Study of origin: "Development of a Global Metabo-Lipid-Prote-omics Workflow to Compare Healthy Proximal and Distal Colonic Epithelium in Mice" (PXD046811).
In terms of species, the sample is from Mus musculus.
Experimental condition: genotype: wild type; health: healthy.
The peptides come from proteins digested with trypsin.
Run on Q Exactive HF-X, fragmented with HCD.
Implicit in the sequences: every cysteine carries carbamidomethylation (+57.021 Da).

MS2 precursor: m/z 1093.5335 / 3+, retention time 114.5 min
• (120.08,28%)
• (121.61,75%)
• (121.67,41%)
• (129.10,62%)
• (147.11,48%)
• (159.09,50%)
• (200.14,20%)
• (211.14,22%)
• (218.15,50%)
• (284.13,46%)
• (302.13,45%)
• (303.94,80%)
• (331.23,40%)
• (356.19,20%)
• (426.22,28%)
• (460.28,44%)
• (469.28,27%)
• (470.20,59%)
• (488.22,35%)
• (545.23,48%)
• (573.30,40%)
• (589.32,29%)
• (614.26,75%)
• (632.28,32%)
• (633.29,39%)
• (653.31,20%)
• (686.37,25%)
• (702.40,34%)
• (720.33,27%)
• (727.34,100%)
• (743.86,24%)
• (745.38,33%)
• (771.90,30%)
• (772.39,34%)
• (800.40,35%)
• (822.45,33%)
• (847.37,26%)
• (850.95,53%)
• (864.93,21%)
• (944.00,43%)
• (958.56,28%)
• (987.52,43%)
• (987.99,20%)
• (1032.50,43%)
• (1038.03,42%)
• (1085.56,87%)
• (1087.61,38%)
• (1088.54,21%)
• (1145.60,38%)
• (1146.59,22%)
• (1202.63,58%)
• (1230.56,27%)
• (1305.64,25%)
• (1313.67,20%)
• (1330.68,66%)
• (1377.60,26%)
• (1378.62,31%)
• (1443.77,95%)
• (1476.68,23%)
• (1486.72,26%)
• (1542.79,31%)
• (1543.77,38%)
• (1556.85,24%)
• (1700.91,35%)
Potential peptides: {"KAN(+0.98)GSLCDPTFILSCAPSNVICSVIFHNR": "moderate, 80%", "anything else": "very low, 20%"}
Neutral mass: 3277.579 Da
What each peak is:
ion	m/z
y3	426.22
y4	573.30
y5	686.37
y8	1032.50
y9	1145.60
y13	1542.79
y13++	771.90
b2	200.14
b8	847.37
b12	1305.64
b12++	653.31
b27-H2O++	1486.72
F immonium	120.08
y13++ iso1	772.39